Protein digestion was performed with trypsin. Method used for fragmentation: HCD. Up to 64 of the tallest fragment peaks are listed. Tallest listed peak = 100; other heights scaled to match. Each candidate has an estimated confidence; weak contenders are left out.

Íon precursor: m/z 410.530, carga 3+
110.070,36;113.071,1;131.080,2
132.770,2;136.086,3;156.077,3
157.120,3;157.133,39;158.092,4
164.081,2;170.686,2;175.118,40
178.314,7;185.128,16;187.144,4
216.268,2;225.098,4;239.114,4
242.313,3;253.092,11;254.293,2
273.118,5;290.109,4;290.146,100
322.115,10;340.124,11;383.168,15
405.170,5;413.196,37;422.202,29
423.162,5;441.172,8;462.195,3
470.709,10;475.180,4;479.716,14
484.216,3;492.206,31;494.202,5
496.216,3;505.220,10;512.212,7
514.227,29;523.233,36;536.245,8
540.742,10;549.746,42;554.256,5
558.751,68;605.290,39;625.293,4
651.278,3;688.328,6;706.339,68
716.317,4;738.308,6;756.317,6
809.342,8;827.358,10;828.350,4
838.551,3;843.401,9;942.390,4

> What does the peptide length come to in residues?
Peptide length = 11 residues.

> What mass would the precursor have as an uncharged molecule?
Multiplying (m/z − 1.00728) by 3 gives a neutral mass of 1228.568 Da.

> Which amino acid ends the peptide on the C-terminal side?
Arginine, i.e. R.

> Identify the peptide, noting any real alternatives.
LASDHTLSDDR (very high, 99%)

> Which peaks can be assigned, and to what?
110.070 immonium H, 157.133 a2+, 158.092 y1-NH3+, 175.118 y1+, 185.128 b2+, 225.098 int DH-CO, 239.114 int HT, 253.092 int DH, 273.118 y2-NH3+, 290.146 y2+, 322.115 int SDH-H2O, 340.124 int SDH, 405.170 y3+, 413.196 y7-H2O++, 422.202 y7++, 441.172 int SDHT, 470.709 y8-H2O++, 475.180 y4-NH3+, 479.716 y8++, 492.206 y4+, 514.227 y9-H2O++, 523.233 y9++, 549.746 y10-H2O++, 558.751 y10++, 605.290 y5+, 625.293 b6+, 688.328 y6-H2O+, 706.339 y6+, 843.401 y7+

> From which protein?
Serine/threonine-protein kinase CBK1 (AAT19DRAFT_9701, A0A2T0A0Q5, Rhodotorula toruloides), residues 137 to 147; the same sequence is also encoded elsewhere (other genes: 2).

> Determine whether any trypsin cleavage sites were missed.
Zero missed sites.

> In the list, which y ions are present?
y1, y2, y3, y4, y5, y6, y7, y8, y9 and y10.